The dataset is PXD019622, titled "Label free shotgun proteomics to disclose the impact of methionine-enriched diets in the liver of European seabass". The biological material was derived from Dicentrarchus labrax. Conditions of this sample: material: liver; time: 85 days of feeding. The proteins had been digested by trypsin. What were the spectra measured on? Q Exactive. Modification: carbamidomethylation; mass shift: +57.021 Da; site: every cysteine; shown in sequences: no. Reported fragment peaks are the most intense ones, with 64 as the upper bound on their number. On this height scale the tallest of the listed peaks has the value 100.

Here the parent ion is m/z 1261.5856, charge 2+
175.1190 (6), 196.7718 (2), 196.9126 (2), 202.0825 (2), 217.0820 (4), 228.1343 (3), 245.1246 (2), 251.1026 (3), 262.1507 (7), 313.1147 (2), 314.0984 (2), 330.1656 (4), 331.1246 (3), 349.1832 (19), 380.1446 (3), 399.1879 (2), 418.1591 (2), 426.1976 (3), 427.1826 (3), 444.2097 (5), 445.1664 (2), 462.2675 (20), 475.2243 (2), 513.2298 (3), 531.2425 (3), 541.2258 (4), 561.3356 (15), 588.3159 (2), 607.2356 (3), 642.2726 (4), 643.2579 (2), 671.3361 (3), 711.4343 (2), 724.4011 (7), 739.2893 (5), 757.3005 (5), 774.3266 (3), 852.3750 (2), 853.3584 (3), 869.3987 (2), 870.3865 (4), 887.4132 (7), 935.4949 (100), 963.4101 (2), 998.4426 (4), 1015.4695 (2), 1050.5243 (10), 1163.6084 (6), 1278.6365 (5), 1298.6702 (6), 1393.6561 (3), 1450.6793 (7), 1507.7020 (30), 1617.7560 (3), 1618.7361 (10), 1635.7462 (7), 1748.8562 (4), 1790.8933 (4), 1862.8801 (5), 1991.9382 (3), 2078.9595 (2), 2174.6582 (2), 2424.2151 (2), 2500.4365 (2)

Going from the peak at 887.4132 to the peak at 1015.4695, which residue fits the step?
The peaks are 128.0563 apart, matching glutamine (Q) with residue mass 128.0586.

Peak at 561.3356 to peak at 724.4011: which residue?
The gap amounts to 163.0655; the matching residue is tyrosine (Y) at residue mass 163.0633.

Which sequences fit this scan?
TDLNSENLQGGDDLDPNYVLSSR (very strong, 99%)

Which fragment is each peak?
935.4949  y_8
1507.7020  y_14
462.2675  y_4
349.1832  y_3
561.3356  y_5
1050.5243  y_9
1618.7361  y_15-NH3
887.4132  b_8
262.1507  y_2
1635.7462  y_15
724.4011  y_6
1450.6793  y_13
1163.6084  y_10
175.1190  y_1
757.3005  b_7-NH3
444.2097  b_4
1278.6365  y_11
1862.8801  y_17
998.4426  b_9-NH3
870.3865  b_8-NH3
642.2726  b_6-H2O
1748.8562  y_16
330.1656  b_3
217.0820  b_2
1617.7560  y_15-H2O
774.3266  b_7
513.2298  b_5-H2O
426.1976  b_4-H2O
331.1246  int. NSE
228.1343  int. LN
1991.9382  y_18
1393.6561  y_12
531.2425  b_5
427.1826  b_4-NH3
869.3987  b_8-H2O
313.1147  int. NSE-H2O
445.1664  int. NSEN
2078.9595  y_19
643.2579  b_6-NH3
1015.4695  b_9
202.0825  int. NS
245.1246  y_2-NH3

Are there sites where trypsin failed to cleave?
None.